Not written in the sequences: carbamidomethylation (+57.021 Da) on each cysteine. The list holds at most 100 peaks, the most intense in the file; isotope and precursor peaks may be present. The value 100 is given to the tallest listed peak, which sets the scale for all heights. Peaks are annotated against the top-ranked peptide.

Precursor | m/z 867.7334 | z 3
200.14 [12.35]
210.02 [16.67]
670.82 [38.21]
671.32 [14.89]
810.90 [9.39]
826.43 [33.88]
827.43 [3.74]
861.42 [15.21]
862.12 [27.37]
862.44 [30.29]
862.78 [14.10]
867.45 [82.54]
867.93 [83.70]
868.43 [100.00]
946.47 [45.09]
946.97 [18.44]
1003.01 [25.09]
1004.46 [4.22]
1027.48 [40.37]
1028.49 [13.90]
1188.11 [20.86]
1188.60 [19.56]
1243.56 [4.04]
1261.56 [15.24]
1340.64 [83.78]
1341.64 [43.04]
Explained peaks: y12^2 at 670.82; y7 at 826.43; y7+i at 827.43; b9 at 1004.46; y11 at 1243.56; b11 at 1261.56; y12 at 1340.64; y12+i at 1341.64
Candidate sequences:
* SKNGSECLQWAPSESNPDLEQPK (prob. 0.60)
* other (prob. 0.40)
Observed mass: 2600.178 Da

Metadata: The sample was obtained from Pseudomonas putida KT2440. Conditions of this sample: strain: PaW85 (KT2440 isogenic); material: whole cells; genotype: wild type; medium: M9 glucose + casamino acids; time: mid-log phase. Enzyme used for proteolysis: trypsin. Measured on LTQ Orbitrap XL.